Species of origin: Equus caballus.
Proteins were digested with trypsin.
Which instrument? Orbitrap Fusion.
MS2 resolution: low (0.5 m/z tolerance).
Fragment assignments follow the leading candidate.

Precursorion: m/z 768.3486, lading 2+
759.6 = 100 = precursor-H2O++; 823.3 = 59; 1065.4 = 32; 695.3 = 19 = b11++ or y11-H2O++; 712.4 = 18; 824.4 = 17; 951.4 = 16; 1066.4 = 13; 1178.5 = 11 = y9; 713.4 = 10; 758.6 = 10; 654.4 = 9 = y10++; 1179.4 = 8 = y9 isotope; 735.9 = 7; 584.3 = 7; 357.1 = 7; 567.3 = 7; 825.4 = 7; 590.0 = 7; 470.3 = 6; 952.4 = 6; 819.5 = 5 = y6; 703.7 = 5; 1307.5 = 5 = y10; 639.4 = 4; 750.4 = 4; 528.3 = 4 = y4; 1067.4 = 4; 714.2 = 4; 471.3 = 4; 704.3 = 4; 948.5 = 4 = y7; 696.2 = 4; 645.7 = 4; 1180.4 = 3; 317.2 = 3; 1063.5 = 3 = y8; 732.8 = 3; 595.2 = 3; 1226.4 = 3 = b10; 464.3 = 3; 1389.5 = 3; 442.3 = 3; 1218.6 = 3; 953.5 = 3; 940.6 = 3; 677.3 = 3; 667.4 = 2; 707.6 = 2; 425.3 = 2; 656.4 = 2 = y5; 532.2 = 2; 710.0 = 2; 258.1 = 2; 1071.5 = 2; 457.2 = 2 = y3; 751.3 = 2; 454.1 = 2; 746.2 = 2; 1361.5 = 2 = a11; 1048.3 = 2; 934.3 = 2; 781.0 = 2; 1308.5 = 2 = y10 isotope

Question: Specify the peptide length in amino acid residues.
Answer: Peptide length = 12 residues.

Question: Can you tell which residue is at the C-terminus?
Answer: Lysine (K).

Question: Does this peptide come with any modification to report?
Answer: No, there is none to report.

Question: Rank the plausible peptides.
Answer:
1) EVEDDEYKAFYK [99%]

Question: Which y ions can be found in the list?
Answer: y3, y4, y5, y6, y7, y8, y9 and y10.

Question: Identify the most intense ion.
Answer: The identity of the m/z 759.6 peak is precursor-H2O++: the whole peptide after loss of water.

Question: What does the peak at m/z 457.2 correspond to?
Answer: For m/z 457.2, the assignment is y3: the last 3 residues (FYK), charge 1+.

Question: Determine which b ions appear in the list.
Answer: b10.